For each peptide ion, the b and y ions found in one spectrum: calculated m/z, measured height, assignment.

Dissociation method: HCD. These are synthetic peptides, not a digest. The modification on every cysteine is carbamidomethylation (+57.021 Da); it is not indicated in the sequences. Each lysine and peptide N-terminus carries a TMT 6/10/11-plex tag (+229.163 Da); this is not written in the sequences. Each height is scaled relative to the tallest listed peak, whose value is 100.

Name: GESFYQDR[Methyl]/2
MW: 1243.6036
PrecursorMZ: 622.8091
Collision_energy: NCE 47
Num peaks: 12
189.1346 100 y(1)
287.1917 13 b(1)
304.1616 6 y(2)
415.1956 3 y(6)++
416.2343 22 b(2)
432.2201 3 y(3)
503.2663 37 b(3)
595.2834 3 y(4)
650.3347 19 b(4)
742.3519 1 y(5)
813.3980 3 b(5)
829.3839 2 y(6)

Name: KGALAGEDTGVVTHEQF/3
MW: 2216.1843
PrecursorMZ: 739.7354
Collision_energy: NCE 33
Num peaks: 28
166.0863 4 y(1)
294.1448 3 y(2)
294.2177 1 b(1)++
358.2470 9 b(3)++
414.7890 13 b(4)++
423.1874 2 y(3)
450.3076 13 b(5)++
478.8183 5 b(6)++
543.3396 11 b(7)++
560.2463 14 y(4)
587.4281 2 b(1)
600.8531 44 b(8)++
651.3769 16 b(9)++
661.2940 9 y(5)
679.8876 100 b(10)++
729.4219 90 b(11)++
760.3624 3 y(6)
778.9561 42 b(12)++
828.5707 2 b(4)
829.4799 25 b(13)++
898.0093 2 b(14)++
899.6078 2 b(5)
916.4523 1 y(8)
962.5306 2 b(15)++
1017.5000 2 y(9)
1085.6719 1 b(7)
1200.6989 1 b(8)
1358.7679 1 b(10)

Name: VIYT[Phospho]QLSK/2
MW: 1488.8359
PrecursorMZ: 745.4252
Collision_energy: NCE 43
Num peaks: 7
329.2386 100 b(1)
376.2757 32 y(1)
442.3227 52 b(2)
463.3078 35 y(2)
576.3918 16 y(3)
605.3860 11 b(3)
704.4504 12 y(4)

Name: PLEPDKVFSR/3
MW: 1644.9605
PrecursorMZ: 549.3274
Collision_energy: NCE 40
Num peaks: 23
175.1190 69 y(1)
262.1510 11 y(2)
327.2230 5 b(1)
409.2194 13 y(3)
433.2765 100 y(5)++
440.3070 50 b(2)
490.7899 4 y(6)++
508.2878 12 y(4)
539.3163 92 y(7)++
569.3496 92 b(3)
569.8472 62 b(6)++
603.8376 15 y(8)++
619.3815 30 b(7)++
660.3797 13 y(9)++
666.4024 3 b(4)
692.9156 13 b(8)++
736.4317 32 b(9)++
781.4293 51 b(5)
865.5457 20 y(5)
980.5726 6 y(6)
1077.6254 54 y(7)
1206.6680 12 y(8)
1319.7521 15 y(9)

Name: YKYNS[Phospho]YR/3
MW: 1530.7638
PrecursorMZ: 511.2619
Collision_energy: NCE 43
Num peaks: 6
175.1190 100 y(1)
338.1823 36 y(2)
375.7494 26 b(2)++
393.2336 18 b(1)
457.2810 17 b(3)++
514.3025 40 b(4)++

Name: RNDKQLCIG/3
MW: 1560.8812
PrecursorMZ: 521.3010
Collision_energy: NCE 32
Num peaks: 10
189.1234 29 y(2)
308.1742 100 b(3)++
474.2809 15 y(6)++
486.8032 22 b(4)++
550.8325 41 b(5)++
607.3745 39 b(6)++
615.3412 24 b(3)
687.3898 39 b(7)++
947.5546 59 y(6)
1062.5815 20 y(7)

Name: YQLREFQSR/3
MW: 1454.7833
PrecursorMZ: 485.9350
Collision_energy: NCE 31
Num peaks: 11
175.1190 67 y(1)
390.2096 33 y(3)
393.2336 33 b(1)
395.7423 33 b(4)++
460.2636 33 b(5)++
521.2921 100 b(2)
533.7978 33 b(6)++
537.2780 67 y(4)
597.8271 67 b(7)++
641.3431 67 b(8)++
666.3206 100 y(5)

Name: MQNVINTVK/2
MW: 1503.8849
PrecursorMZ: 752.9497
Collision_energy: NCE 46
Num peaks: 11
361.2107 71 b(1)
376.2757 47 y(1)
475.3441 16 y(2)
489.2693 63 b(2)
603.3122 100 b(3)
690.4348 12 y(4)
702.3806 39 b(4)
803.5188 6 y(5)
815.4647 13 b(5)
929.5076 10 b(6)
1030.5553 1 b(7)

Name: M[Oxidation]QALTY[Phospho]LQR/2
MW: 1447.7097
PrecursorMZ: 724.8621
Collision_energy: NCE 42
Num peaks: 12
175.1190 100 y(1)
303.1775 19 y(2)
377.2056 8 b(1)
416.2616 10 y(3)
505.2642 8 b(2)
576.3013 10 b(3)
659.2913 20 y(4)
689.3854 7 b(4)
760.3389 13 y(5)
790.4330 6 b(5)
873.4230 16 y(6)
944.4601 24 y(7)

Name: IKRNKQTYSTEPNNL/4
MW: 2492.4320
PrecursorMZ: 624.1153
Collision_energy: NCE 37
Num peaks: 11
132.1019 3 y(1)
246.1448 3 y(2)
457.2405 3 y(4)
603.0434 6 b(9)+++
636.7260 13 b(10)+++
679.7402 100 b(11)+++
712.0911 8 b(12)+++
750.1054 39 b(13)+++
788.1197 11 b(14)+++
954.5853 2 b(10)++
1019.1066 7 b(11)++